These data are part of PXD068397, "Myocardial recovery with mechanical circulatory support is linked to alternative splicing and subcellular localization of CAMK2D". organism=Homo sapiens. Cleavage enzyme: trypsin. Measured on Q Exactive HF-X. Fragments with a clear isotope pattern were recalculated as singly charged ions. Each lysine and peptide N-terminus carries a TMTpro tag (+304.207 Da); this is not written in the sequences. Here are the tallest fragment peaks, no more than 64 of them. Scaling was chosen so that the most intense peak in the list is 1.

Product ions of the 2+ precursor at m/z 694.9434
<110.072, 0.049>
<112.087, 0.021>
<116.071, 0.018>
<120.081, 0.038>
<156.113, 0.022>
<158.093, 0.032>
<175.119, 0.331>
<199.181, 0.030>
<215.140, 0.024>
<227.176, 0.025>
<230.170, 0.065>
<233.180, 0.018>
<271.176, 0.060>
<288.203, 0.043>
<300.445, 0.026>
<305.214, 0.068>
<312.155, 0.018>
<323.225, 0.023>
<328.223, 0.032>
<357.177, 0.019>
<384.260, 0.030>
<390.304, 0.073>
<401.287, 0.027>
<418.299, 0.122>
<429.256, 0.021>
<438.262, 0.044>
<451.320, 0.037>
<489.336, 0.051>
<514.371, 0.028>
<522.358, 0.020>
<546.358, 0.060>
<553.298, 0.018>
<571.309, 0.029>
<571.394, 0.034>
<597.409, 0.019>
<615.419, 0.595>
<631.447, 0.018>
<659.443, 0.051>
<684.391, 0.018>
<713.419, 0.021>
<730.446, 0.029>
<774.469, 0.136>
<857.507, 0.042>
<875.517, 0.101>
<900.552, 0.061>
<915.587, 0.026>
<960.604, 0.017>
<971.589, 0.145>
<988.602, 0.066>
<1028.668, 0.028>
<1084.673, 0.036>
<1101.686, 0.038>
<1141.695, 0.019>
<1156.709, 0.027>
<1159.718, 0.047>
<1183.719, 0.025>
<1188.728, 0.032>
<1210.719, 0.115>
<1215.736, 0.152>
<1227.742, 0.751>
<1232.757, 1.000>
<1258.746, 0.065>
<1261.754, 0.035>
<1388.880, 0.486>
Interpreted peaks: 112.087 imm. R-NH3; 158.093 y1-NH3; 175.119 y1; 271.176 y2-NH3; 288.203 y2; 305.214 intact tag; 328.223 int. TLL; 357.177 int. AGID; 384.260 y3-NH3; 390.304 a1; 401.287 y3; 418.299 b1; 489.336 b2; 514.371 y4; 546.358 b3; 597.409 y5-H2O; 615.419 y5; 631.447 a4; 659.443 b4; 713.419 y6-NH3; 730.446 y6; 774.469 b5; 857.507 b6-H2O; 875.517 b6; 900.552 y8; 960.604 a7; 971.589 y9; 988.602 b7; 1101.686 b8; 1388.880 precursor
Candidates:
#1 LAGIDTLLIR (99%)
Modified residues: only the fixed ones
Monoisotopic mass: 1387.8723 Da
Mass error: -0.1 ppm
Backbone bonds with an ion: 9 of 9
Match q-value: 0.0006
Species: Homo sapiens
Measured neutral mass: 1387.872 Da
Specificity: one end was not made by the enzyme